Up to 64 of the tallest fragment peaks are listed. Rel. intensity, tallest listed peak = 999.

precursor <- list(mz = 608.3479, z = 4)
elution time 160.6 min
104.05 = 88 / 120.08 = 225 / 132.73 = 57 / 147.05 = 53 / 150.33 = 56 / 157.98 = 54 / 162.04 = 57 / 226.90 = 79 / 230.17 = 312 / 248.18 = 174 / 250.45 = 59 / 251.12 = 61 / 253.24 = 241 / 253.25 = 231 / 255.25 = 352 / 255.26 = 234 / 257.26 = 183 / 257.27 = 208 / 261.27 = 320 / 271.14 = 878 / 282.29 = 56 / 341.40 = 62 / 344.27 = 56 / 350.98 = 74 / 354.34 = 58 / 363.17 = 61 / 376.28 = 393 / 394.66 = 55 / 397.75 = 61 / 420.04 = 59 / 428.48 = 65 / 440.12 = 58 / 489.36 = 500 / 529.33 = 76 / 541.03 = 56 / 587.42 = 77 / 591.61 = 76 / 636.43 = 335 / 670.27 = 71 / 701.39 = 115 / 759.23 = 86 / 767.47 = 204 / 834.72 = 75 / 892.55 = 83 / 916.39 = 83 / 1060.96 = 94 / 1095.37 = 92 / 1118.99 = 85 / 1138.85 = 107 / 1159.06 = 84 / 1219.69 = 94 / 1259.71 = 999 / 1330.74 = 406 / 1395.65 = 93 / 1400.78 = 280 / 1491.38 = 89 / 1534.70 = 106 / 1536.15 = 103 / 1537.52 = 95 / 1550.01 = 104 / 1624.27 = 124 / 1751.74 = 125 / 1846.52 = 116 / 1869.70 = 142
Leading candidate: [+229.1629]-K[+229.1629]PEIMSDAAYVMFIK[+229.1629], near certain, 99%
Modified residues: a TMT 6/10/11-plex tag on the N-terminus, a TMT 6/10/11-plex tag on K1 and a TMT 6/10/11-plex tag on K15
Formula: C104[13C]12H187N20[15N]3O28S2
Calculated monoisotopic mass: 2429.3671 Da
Bond coverage: 9 of 14
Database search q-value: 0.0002
Species: Mytilus galloprovincialis
Observed mass: 2429.362 Da
Residues the ladder does not order: P2-M5, S6-D7, Y10-V11
Assigned peaks: 104.05 (M immonium), 120.08 (F immonium), 230.17 (whole tag), 376.28 (y1), 489.36 (y2), 529.33 (b5^2), 587.42 (b1), 636.43 (y3), 701.39 (b9^2), 767.47 (y4), 1259.71 (b7), 1330.74 (b8)

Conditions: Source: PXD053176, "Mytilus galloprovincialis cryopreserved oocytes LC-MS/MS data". Biological source: Mytilus galloprovincialis. Sample details: material: oocytes; multiplexed conditions: seawater control, DMSO 1.5 M, ethylene glycol 1.5 M, each cryoprotectant with flash freezing or monitored slow freezing; fraction: 7. Proteins were subjected to digestion with trypsin. The measurements were made on LTQ Orbitrap Elite.